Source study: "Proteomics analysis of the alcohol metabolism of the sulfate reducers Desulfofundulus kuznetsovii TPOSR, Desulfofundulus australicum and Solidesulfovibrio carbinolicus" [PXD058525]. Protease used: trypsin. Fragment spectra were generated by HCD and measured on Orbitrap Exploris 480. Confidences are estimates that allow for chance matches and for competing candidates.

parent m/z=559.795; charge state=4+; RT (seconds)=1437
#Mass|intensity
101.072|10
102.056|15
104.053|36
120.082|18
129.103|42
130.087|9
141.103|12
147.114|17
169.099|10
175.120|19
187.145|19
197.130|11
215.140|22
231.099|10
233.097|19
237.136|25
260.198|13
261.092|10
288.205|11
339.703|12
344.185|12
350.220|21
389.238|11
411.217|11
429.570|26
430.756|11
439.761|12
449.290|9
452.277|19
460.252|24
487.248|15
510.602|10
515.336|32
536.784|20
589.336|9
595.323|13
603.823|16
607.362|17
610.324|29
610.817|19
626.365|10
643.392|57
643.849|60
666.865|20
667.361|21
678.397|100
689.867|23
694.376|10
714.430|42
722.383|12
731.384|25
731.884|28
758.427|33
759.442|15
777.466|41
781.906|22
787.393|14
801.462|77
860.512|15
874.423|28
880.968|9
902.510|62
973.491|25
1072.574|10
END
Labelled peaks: 147.114 [y1 +K] | 260.198 [y2 +I] | 389.238 [y3 +E] | 860.512 [y7] | 430.756 [y7++] | 595.323 [y10++ +AEE] | 643.849 [y11++ +P] | 429.570 [y11+++] | 694.376 [y12++ +T] | 880.968 [y15++ +PYL] | 261.092 [b2 +ME] | 129.103 [y1-H2O] | 130.087 [y1-NH3] | 233.097 [a2] | 102.056 [imm(E)] | 104.053 [imm(M)]
Peptide: MESKPYLTPAEETELKEIK - 99%
Mods: none | Chemical formula: C99H162N22O34S | Monoisotopic mass: 2235.1345 Da | Intensity explained: 22% | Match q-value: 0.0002 | Protein: DUF465 domain-containing protein (C3Y92_10465, A0A4P6HLP8) | Position in protein: 36-54 | Measured neutral mass: 2235.151 Da | Residues whose order the peaks leave open: M1-E2, S3-K4, P5-L7, A10-E12, T13-K16
Likely also present: VHIVTGAVTSAQNIIR [z=3] - 175.120 [y1] | 237.136 [b2] | 288.205 [y2] | 350.220 [b3] | 449.290 [b4] | 515.336 [y4] | 607.362 [b6] | 643.392 [y5] | 678.397 [b7] | 714.430 [y6] | 777.466 [b8] | 801.462 [y7] | 902.510 [y8]